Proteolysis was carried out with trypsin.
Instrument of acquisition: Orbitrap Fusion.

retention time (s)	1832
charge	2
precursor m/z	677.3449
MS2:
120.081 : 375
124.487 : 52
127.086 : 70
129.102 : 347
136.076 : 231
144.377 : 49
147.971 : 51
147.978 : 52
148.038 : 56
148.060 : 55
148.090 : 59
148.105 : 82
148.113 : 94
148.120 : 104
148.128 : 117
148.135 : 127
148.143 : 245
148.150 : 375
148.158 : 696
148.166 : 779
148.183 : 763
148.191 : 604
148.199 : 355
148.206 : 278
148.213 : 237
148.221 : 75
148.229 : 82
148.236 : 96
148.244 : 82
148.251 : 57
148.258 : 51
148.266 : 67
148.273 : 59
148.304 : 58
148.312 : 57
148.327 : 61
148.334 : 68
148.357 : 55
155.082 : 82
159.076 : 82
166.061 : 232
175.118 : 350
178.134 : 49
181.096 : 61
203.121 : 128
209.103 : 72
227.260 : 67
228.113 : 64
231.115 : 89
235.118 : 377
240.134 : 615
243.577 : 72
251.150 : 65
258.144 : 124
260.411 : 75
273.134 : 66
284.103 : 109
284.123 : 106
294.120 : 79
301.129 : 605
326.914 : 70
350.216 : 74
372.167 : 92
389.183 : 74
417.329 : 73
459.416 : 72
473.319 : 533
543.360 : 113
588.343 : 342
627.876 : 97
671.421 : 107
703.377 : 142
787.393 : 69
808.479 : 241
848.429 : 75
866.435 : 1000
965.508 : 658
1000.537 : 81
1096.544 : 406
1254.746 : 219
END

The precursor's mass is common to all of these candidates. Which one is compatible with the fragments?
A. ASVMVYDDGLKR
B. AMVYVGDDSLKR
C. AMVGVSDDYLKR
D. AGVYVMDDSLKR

A, sequence ASVMVYDDGLKR. Looking at matched b and y ions, we get 10 for A, 1 for B, 1 for C and 1 for D.

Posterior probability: 0.99
Marked peaks: 866.435 [y7]; 965.508 [y8]; 240.134 [b3-H2O]; 473.319 [y4]; 1096.544 [y9]; 175.118 [y1]; 588.343 [y5]; 136.076 [Y immonium]; 703.377 [y6]; 258.144 [b3]; 159.076 [b2]; 848.429 [y7-H2O]; 389.183 [b4]